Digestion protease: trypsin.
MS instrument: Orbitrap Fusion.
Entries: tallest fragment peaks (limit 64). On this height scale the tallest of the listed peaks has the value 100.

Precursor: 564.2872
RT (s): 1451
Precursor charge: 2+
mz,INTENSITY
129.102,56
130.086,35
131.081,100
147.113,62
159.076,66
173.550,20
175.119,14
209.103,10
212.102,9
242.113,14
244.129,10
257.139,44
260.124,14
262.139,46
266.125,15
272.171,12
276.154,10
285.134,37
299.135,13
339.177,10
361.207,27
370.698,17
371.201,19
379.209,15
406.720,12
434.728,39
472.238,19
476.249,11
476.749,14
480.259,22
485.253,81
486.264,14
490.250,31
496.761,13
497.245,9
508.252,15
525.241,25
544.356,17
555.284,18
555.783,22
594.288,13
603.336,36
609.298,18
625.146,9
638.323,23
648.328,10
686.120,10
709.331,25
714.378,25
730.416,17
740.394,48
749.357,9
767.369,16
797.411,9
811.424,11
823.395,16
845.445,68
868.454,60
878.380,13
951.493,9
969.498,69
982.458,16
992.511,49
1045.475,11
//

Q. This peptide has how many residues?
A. 11 residues in total.

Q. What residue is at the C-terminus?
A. K (lysine).

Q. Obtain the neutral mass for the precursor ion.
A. Applying (m/z − 1.00728) × 2 yields 1126.560 Da.

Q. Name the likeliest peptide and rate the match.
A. SATGAHIEVDK - near certain, 99%

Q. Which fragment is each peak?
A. y1-H2O 129.102, y1-NH3 130.086, a2 131.081, y1 147.113, b2 159.076, AH internal 209.103, b3-H2O 242.113, y2-H2O 244.129, b3 260.124, y2 262.139, GAH internal 266.125, b4-H2O 299.135, y3 361.207, y6++ 370.698, GAHI internal 379.209, y8++ 434.728, y4-H2O 472.238, y9-H2O++ 476.249, y9++ 485.253, y4 490.250, a6 497.245, b6 525.241, precursor-H2O++ 555.284, precursor-H2O++ isotope 555.783, y5 603.336, b7 638.323, y6 740.394, b8-H2O 749.357, b8 767.369, y7 811.424, y8 868.454, y9-H2O 951.493, y9 969.498